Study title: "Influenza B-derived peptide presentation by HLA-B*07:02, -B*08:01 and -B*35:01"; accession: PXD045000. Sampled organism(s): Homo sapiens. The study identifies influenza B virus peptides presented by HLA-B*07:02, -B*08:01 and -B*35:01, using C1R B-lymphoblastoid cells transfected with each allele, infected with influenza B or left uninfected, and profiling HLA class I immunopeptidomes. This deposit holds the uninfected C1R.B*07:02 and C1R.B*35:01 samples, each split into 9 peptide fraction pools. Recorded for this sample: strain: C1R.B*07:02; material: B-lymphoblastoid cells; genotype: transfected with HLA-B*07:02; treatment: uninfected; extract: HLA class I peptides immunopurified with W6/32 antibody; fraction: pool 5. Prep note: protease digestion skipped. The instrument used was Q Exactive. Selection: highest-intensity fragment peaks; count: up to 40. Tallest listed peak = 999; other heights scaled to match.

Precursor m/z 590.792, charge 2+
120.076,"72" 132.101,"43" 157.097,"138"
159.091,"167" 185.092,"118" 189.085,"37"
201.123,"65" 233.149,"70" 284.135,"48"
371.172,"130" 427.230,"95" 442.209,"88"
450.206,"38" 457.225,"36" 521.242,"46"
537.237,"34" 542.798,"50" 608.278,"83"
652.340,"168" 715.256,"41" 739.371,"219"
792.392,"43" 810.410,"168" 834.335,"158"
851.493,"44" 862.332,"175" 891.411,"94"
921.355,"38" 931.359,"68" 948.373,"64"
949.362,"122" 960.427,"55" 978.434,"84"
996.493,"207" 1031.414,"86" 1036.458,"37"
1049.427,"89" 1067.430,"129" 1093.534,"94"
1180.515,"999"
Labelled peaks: 132.101 -> y1, 157.097 -> a2, 159.091 -> imm(W), 185.092 -> b2, 371.172 -> b3, 427.230 -> y4, 442.209 -> b4, 450.206 -> SPQH internal, 608.278 -> b6-H2O, 652.340 -> y6, 739.371 -> y7, 792.392 -> y8-H2O, 810.410 -> y8, 891.411 -> b8, 960.427 -> b9-H2O, 978.434 -> b9, 996.493 -> y9, 1093.534 -> y10
Leading candidate: SPWASPQHSAL
Est. probability: 0.99
Theoretical neutral mass: 1179.5673 Da
Backbone bonds with an ion: 9 of 10
Protein match: Utrophin (UTRN, P46939)
Measured neutral mass: 1179.569 Da